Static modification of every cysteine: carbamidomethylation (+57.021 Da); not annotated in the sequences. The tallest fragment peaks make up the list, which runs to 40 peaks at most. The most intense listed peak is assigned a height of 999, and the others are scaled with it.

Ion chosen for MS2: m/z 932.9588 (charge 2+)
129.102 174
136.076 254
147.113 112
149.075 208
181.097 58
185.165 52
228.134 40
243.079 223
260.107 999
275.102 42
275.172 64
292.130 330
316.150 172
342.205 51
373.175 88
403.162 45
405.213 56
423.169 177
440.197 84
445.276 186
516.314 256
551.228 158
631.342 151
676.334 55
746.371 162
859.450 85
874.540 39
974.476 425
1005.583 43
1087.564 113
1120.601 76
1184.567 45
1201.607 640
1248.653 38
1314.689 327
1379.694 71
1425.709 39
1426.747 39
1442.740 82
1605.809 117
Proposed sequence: MQYQINIDIDDAGLQK [almost certain, 99%]
Modifications: none | Molecular formula: C80H129N21O28S | Calculated monoisotopic mass: 1863.9037 Da | Precursor mass error: -0.3 ppm | Share of listed intensity explained: 82% | Bond coverage: 13 of 15 | From protein: Uncharacterized protein (NVIE_021810, A0A060HSL5) | Location: 1-16 | Protein's organism: Nitrososphaera viennensis | Residues whose order the peaks leave open: M1-Q2, G13-L14
Interpreted peaks: 147.11 = y1, 275.17 = y2, 445.28 = y4, 516.31 = y5, 631.34 = y6, 746.37 = y7, 859.45 = y8, 974.48 = y9, 1087.56 = y10, 1201.61 = y11, 1314.69 = y12, 1442.74 = y13, 1605.81 = y14, 260.11 = b2, 423.17 = b3, 551.23 = b4, 129.10 = y1-H2O, 1425.71 = y13-NH3, 243.08 = b2-NH3, 228.13 = internal IN, 292.13 = internal QY, 342.21 = internal IDI, 405.21 = internal YQI, 136.08 = imm Y

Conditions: Taxon: Nitrososphaera viennensis EN76. Recorded for this sample: strain: EN76; material: cells; treatment: copper limitation (TETA chelator); time: 13 days; extract: TRIzol protein extract. Proteolysis: trypsin. Acquired on Q Exactive Plus. Processing: isotope clusters collapsed and converted to charge 1; other peaks left as measured.